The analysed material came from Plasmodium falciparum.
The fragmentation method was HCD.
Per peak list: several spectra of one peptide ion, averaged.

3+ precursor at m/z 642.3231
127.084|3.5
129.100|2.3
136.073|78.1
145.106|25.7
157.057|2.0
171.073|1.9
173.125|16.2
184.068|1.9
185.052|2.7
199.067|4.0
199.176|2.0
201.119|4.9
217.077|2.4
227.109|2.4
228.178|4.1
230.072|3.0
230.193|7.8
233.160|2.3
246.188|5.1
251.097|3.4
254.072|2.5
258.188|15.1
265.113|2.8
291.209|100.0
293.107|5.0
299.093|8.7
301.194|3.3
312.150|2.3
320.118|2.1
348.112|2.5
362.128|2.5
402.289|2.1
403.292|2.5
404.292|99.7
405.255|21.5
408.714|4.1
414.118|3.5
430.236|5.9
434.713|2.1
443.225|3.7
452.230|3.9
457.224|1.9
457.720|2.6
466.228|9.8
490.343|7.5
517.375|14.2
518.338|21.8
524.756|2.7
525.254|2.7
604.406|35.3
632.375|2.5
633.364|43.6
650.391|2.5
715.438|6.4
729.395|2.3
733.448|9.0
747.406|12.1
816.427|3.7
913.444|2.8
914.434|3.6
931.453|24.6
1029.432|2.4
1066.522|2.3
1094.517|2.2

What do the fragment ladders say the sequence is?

Precursor m/z = 642.3231, charge = 3+, neutral mass = 1923.947 Da.

y ladder from the C-terminus, baseline water + proton = 19.018:
y1 291.209: +272.191 = K(+144.10)
y2 404.292: +113.083 = L/I
y3 517.375: +113.083 = L/I
y4 604.406: +87.031 = S
y5 733.448: +129.042 = E
Between the last y ion and the whole peptide (MH+): 1191.51 = a gap (residues unknown)

b ions read from the N-terminal end; the starting point is a proton (1.007):
b1 258.188: +257.181 = L/I with the terminal +144.10
b2 405.255: +147.067 = F
b3 518.338: +113.083 = L/I
b4 633.364: +115.026 = D
b5 747.406: +114.042 = N
b(n) 1029.432: +282.026 = a gap (residues unknown)

Given the precursor mass, the b ion at 1029.432 and the y ion at 733.448 break bonds that are 163.08 apart: Y

These singly charged ions give only part of the sequence: [iTRAQ4plex]-LFLDN{282.026}YESLLK[iTRAQ4plex]. L stands for leucine or isoleucine, which have the same mass.

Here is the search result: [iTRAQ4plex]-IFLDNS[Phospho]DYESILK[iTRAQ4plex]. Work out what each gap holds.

Gap 282.026 -> S[Phospho]D (282.025)
The peptide's calculated mass is 1923.947 Da.

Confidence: 99%
Ions assigned:
136.073	Imm-Y
145.106	intact tag
173.125	internal SI-CO
199.067	internal ES-H2O
201.119	internal SI
217.077	internal ES
230.072	internal DN
230.193	a1
258.188	b1
265.113	internal YE-CO
291.209	y1
293.107	internal YE
404.292	y2
405.255	b2
490.343	a3
517.375	y3
518.338	b3
604.406	y4
633.364	b4
715.438	y5-H2O
729.395	b5-H2O
733.448	y5
747.406	b5
816.427	b6-H3PO4
931.453	b7-H3PO4
1029.432	b7
1094.517	b8-H3PO4